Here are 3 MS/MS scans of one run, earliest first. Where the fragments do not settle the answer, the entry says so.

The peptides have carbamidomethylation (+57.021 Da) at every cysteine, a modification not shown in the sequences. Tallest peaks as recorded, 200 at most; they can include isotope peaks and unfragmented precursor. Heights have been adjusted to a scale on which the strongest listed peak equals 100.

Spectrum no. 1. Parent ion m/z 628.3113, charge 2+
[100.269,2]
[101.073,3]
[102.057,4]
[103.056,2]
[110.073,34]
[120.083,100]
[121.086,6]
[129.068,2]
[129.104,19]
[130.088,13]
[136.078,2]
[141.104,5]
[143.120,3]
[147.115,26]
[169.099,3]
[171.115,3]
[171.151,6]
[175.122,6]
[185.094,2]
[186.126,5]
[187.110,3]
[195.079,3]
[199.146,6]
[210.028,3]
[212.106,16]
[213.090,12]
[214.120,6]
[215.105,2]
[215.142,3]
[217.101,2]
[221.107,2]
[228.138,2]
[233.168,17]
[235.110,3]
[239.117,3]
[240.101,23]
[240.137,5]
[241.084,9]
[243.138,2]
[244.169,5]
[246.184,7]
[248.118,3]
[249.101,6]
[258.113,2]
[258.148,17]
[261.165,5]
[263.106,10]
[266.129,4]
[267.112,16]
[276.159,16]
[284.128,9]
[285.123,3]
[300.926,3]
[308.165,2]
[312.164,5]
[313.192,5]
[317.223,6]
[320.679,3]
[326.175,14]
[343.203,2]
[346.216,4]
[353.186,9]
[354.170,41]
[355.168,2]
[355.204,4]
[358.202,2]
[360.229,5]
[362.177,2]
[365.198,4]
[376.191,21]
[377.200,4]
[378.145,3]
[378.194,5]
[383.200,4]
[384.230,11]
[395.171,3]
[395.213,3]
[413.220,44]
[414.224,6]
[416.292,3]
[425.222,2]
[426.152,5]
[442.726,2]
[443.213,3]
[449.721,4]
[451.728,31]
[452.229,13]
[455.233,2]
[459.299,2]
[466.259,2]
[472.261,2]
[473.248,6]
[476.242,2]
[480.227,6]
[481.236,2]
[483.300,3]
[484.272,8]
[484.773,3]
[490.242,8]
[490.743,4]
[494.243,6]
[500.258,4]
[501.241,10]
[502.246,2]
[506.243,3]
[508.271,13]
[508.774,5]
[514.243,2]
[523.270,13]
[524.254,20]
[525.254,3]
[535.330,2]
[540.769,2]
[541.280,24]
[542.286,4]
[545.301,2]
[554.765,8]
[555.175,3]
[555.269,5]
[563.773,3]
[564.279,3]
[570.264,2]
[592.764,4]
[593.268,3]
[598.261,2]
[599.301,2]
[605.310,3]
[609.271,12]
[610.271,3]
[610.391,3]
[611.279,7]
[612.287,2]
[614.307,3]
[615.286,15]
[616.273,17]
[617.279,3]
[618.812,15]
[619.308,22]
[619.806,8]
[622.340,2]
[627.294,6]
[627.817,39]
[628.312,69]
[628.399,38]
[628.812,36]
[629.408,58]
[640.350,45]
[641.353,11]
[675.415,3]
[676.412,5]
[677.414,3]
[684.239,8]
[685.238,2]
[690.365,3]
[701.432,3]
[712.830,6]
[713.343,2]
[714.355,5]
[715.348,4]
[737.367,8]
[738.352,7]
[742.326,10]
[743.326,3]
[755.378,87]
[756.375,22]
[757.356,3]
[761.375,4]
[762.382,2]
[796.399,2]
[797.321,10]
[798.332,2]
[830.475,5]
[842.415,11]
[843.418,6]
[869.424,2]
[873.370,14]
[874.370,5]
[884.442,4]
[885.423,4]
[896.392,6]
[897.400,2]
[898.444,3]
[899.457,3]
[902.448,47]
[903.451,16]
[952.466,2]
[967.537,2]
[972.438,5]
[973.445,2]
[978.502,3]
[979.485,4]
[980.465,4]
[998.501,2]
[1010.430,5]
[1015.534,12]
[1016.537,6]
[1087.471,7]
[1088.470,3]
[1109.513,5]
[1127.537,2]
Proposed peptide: (fo)-MEHEELVNVK
ID confidence: very low
Competing matches: none close
Peak identities: E immonium 102.057; H immonium 110.073; y1-H2O 129.104; y1-NH3 130.088; y1 147.115; y2 246.184; y3-NH3 343.203; y3 360.229; b3 426.152; y4 459.299; y8++ 484.272; y8++ M+1 484.773; precursor-H2O++ 619.308; precursor-H2O++ M+1 619.806; precursor++ 628.312; precursor++ M+1 628.812; b5 684.239; b5 M+1 685.238; y6 701.432; b6 797.321; b6 M+1 798.332; y7 830.475; b7 896.392; b7 M+1 897.400; y8 967.537; b8 1010.430; b9 1109.513

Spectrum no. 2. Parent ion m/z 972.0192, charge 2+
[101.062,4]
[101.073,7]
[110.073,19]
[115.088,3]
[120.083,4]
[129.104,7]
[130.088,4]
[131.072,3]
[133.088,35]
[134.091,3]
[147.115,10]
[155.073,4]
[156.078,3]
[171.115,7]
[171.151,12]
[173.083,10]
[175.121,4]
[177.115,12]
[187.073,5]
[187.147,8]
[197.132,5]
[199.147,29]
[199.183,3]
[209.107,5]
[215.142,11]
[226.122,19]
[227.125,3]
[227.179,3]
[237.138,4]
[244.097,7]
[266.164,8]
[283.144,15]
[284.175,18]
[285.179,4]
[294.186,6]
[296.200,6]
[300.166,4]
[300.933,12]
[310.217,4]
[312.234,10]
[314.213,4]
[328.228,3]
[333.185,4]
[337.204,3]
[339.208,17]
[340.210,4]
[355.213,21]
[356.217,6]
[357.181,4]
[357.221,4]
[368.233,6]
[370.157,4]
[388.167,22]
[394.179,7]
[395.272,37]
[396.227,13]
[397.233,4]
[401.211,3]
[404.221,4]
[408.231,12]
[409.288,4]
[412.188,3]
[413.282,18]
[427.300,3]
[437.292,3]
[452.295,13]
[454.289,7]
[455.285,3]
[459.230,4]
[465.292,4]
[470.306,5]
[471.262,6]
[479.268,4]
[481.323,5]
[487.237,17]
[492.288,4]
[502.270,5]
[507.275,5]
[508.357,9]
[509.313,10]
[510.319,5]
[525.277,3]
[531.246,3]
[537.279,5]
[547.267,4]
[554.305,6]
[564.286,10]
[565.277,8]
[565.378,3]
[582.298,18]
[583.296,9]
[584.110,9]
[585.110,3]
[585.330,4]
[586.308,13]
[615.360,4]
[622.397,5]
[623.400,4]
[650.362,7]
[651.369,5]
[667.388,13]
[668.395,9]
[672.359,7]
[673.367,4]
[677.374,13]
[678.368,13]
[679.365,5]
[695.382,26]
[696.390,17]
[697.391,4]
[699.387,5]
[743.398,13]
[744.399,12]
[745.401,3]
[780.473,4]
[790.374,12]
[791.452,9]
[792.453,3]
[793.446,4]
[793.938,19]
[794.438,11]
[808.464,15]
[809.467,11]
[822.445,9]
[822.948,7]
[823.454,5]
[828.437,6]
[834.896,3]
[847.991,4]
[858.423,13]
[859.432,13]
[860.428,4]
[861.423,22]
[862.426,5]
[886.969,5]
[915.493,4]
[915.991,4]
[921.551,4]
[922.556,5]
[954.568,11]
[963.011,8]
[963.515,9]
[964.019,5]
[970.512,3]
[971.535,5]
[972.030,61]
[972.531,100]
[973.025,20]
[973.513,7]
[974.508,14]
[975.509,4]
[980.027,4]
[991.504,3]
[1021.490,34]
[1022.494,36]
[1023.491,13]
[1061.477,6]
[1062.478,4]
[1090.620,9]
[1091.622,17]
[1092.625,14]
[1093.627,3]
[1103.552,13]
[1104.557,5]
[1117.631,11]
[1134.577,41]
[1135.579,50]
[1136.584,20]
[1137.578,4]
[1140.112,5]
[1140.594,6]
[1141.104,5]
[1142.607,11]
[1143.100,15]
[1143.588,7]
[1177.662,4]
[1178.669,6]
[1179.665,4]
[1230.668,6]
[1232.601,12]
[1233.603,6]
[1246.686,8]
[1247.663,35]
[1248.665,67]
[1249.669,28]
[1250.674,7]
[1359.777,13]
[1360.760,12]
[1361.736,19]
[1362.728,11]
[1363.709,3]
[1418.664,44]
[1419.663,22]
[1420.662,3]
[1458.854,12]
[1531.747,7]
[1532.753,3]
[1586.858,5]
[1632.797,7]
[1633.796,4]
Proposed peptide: LGEGPQIIIYDASMVAHK isolated at M+1
ID confidence: very high
Competing matches: none close
Peak identities: Q immonium 101.073; H immonium 110.073; y1-H2O 129.104; y1-NH3 130.088; y1 147.115; b2 171.115; GEG internal 244.097; y2-H2O 266.164; GPQ internal 283.144; y2 284.175; y2 M+1 285.179; y3-H2O 337.204; PQI internal 339.208; PQI internal M+1 340.210; y3 355.213; y3 M+1 356.217; b4 357.181; GPQI internal 396.227; GPQI internal M+1 397.233; EGPQ internal 412.188; PQII internal 452.295; a6 554.305; b6-H2O 564.286; PQIII internal 565.378; b6 582.298; b6 M+1 583.296; y5 585.330; a7 667.388; a7 M+1 668.395; y6 672.359; y6 M+1 673.367; b7-H2O 677.374; b7 695.382; b7 M+1 696.390; b7 M+2 697.391; y7 743.398; y7 M+1 744.399; y7 M+2 745.401; a8 780.473; b8 808.464; b8 M+1 809.467; y8 858.423; y8 M+1 859.432; y8 M+2 860.428; b9 921.551; b9 M+1 922.556; precursor-NH3++ 963.011; precursor-NH3++ M+1 963.515; precursor-NH3++ M+2 964.019; y9 1021.490; y9 M+1 1022.494; y9 M+2 1023.491; y10 1134.577; y10 M+1 1135.579; y10 M+2 1136.584; y10 M+3 1137.578; y11 1247.663; y11 M+1 1248.665; y11 M+2 1249.669; y11 M+3 1250.674

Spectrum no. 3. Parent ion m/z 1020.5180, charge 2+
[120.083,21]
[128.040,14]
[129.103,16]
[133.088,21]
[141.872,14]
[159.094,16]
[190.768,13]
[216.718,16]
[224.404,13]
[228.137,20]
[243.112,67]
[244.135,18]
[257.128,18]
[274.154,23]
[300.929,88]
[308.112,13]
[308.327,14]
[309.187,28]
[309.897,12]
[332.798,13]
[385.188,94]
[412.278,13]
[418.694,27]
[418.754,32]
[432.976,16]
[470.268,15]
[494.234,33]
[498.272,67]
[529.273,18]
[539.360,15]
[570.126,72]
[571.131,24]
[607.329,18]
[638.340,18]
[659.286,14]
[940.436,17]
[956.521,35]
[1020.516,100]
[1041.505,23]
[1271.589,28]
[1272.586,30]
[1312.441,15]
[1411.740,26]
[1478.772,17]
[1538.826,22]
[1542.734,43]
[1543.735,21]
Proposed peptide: (carb)-VNQIGTLTETFDAIEM(ox)AK
ID confidence: low
Competing matches: none close
Peak identities: F immonium 120.083; y1-H2O 129.103; b2 257.128; b3 385.188; y4 494.234; b4 498.272; y5 607.329; b6-H2O 638.340; precursor++ 1020.516; y9 1041.505; y11 1271.589; y11 M+1 1272.586; y14 1542.734; y14 M+1 1543.735

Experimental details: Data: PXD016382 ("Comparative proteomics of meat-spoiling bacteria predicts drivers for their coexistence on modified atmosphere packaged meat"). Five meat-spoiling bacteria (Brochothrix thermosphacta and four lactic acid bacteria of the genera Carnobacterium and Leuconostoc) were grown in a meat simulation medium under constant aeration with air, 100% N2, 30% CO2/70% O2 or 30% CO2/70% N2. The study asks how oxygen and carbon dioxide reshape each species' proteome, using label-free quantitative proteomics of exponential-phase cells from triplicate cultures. Sample details: material: bacterial cells; medium: meat simulation medium; time: exponential growth phase. enzyme=trypsin. Fragmentation was carried out by HCD, with Q Exactive HF-X as the instrument.